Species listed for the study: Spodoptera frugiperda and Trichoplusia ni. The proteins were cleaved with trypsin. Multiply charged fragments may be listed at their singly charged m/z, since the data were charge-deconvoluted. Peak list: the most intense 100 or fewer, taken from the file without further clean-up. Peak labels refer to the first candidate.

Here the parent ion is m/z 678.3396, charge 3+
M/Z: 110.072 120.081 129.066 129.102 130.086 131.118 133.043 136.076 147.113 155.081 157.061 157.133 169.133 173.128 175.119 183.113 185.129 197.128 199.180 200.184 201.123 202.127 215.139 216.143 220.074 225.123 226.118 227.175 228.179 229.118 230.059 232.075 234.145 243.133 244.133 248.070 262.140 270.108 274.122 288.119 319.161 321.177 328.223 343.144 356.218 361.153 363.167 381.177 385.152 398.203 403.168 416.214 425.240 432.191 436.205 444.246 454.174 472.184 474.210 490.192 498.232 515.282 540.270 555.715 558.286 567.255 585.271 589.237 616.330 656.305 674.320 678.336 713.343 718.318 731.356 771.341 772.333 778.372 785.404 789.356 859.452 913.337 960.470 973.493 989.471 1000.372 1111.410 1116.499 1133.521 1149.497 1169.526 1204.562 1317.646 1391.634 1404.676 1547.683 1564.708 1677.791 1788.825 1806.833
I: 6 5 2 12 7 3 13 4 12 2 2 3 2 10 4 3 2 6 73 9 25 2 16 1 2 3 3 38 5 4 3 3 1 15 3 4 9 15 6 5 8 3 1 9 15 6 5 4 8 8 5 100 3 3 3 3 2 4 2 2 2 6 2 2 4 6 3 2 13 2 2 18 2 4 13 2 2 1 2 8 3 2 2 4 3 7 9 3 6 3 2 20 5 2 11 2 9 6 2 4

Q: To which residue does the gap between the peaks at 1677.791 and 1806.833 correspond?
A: Peak-to-peak difference 129.042; matches glutamate (E), residue mass 129.043.

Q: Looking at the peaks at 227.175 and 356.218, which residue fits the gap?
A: A difference of 129.043 is observed; it matches glutamate (E), residue mass 129.043.

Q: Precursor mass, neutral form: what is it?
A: 2031.997 Da, from (m/z − 1.00728) × 3.

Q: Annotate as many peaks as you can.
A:
147.11 y1 +K
262.14 y2 +D
319.16 y3 +G
416.21 y4 +P
515.28 y5 +V
616.33 y6 +T
731.36 y7 +N(deam)
859.45 y8 +K
973.49 y9 +N
1133.52 y10 +C(cam)
1204.56 y11 +A
1317.65 y12 +I
1404.68 y13 +S
1564.71 y14 +C(cam)
1677.79 y15 +L
1806.83 y16 +E
960.47 y17++ +L
227.18 b2 +IL
356.22 b3 +E
129.10 y1-H2O
130.09 y1-NH3
398.20 y4-H2O
713.34 y7-H2O
1116.50 y10-NH3
1547.68 y14-NH3
1788.83 y16-H2O
199.18 a2
328.22 a3
678.34 prec+++
155.08 internal PG
157.13 internal IA-CO
169.13 internal VP-CO
173.13 internal SI-CO
183.11 internal SI-H2O
185.13 internal IA
197.13 internal VP
201.12 internal SI
215.14 internal LE-CO
220.07 internal C(cam)S-CO
225.12 internal LE-H2O
230.06 internal C(cam)S-H2O
232.08 internal AC(cam)
243.13 internal LE
248.07 internal C(cam)S
270.11 internal PGD
274.12 internal LC(cam)
343.14 internal LC(cam)S-H2O
361.15 internal LC(cam)S
432.19 internal C(cam)SIA
444.25 internal KN(deam)TV
474.21 internal AC(cam)NK
133.04 imm. C(cam)
200.18 a2 isotope
202.13 internal SI isotope
216.14 internal LE-CO isotope
228.18 b2 isotope

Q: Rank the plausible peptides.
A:
#1 ILELC(cam)SIAC(cam)NKN(deam)TVPGDK, probability 99%